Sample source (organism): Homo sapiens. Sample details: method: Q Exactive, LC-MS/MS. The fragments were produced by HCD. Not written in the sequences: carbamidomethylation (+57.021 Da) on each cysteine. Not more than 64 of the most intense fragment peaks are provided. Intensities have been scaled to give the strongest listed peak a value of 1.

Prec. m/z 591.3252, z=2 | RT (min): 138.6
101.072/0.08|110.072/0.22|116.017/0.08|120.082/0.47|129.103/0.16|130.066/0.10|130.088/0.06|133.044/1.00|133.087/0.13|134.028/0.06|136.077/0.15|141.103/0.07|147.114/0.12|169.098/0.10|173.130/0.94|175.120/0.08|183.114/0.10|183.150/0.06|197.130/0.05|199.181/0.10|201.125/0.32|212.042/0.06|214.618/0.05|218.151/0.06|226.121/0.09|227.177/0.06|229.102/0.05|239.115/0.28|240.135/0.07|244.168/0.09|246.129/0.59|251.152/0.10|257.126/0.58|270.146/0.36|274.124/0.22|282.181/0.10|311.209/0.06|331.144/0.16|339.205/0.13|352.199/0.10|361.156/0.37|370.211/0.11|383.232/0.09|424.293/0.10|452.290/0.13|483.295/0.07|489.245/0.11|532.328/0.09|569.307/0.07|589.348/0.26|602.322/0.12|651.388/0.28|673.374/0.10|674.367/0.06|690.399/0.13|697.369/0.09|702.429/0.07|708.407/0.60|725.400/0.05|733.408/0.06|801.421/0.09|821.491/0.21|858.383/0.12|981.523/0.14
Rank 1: SLCLGPALIHT
Probability: 99%
Calculated mass: 1180.6274 Da
Mass error: +7.1 ppm
Intensity explained: 54%
Backbone bonds with an ion: 7 of 10
From protein: Succinate dehydrogenase cytochrome b560 subunit, mitochondrial (SDHC, Q99643)
Residues: 105-115
Taxon: Homo sapiens
Measured neutral mass: 1180.636 Da
Peaks accounted for: {"110.072": "Imm-H", "133.044": "Imm-C(cam)", "173.130": "a(2)", "183.114": "b(2)-H2O", "201.125": "b(2)", "226.121": "int. GPA", "239.115": "y(2)-H2O", "257.126": "y(2)", "282.181": "int. PAL", "331.144": "int. CLG", "339.205": "int. LGPA", "352.199": "y(3)-H2O", "361.156": "b(3)", "370.211": "y(3)", "483.295": "y(4)", "532.328": "int. PALIH", "651.388": "y(6)", "690.399": "y(7)-H2O", "708.407": "y(7)", "821.491": "y(8)", "981.523": "y(9)"}